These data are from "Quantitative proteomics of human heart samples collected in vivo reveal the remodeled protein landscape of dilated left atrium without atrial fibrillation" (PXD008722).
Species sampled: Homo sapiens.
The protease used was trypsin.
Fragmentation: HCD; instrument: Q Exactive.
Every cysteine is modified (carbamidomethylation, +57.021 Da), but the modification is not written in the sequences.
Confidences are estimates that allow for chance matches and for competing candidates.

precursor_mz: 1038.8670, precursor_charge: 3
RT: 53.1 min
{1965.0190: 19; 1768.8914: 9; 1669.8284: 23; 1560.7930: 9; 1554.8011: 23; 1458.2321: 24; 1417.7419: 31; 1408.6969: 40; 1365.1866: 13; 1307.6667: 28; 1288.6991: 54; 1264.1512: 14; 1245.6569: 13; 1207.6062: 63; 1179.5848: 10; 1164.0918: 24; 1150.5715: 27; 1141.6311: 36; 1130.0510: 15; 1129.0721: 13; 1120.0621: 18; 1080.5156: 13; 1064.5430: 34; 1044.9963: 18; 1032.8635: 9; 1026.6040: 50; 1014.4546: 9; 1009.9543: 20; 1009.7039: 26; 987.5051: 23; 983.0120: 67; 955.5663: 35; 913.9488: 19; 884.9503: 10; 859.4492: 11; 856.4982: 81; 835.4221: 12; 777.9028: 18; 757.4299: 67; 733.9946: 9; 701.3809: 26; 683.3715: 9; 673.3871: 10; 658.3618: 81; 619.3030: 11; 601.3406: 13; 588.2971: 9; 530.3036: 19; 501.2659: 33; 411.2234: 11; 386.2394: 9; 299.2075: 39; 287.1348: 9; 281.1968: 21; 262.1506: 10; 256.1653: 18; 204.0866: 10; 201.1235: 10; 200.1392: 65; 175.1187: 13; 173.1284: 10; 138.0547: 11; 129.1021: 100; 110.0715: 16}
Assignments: 175.1187 [y1 +R], 530.3036 [y6], 601.3406 [y7 +A], 658.3618 [y8 +G], 757.4299 [y9 +V], 856.4982 [y10 +V], 955.5663 [y11 +V], 1026.6040 [y12 +A], 1141.6311 [y13 +D], 1288.6991 [y14 +F], 1417.7419 [y15 +E], 1554.8011 [y16 +H], 777.9028 [y16(2+)], 1669.8284 [y17 +D], 835.4221 [y17(2+)], 1768.8914 [y18 +V], 884.9503 [y18(2+)], 1965.0190 [y20 +PV], 983.0120 [y20(2+)], 1064.5430 [y21(2+) +Y], 1164.0918 [y23(2+) +AQ], 1207.6062 [y24(2+) +S], 1264.1512 [y25(2+) +I], 1307.6667 [y26(2+) +S], 1365.1866 [y27(2+) +D], 1408.6969 [y28(2+) +S], 1458.2321 [y29(2+) +V], 200.1392 [b2 +AK], 299.2075 [b3 +V], 386.2394 [b4 +S], 501.2659 [b5 +D], 588.2971 [b6 +S], 701.3809 [b7 +I], 859.4492 [b9 +SA], 987.5051 [b10 +Q], 1150.5715 [b11 +Y], 1560.7930 [b15], 913.9488 [b17(2+) +HE], 1044.9963 [b19(2+) +FD], 1080.5156 [b20(2+) +A], 1130.0510 [b21(2+) +V], 1179.5848 [b22(2+) +V], 1120.0621 [y22-NH3(2+)], 281.1968 [b3-H2O], 683.3715 [b7-H2O], 673.3871 [a7], 1032.8635 [precursor-H2O(3+)], 173.1284 [int(SI-CO)], 201.1235 [int(SI)], 256.1653 [int(VVG)], 287.1348 [int(SAQ)], 411.2234 [int(PVVD)], 110.0715 [imm(H)]
Plausible peptides:
* AKVSDSISAQYPVVDHEFDAVVVGAGGAGLR	0.99
Monoisotopic mass: 3113.5782 Da | Mass error: +0.3 ppm | Share of listed intensity explained: 85% | Cleavages seen: 24 of 30 | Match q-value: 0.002 | Species: Homo sapiens | Measured neutral mass: 3113.579 Da | Specificity: one end was not made by the enzyme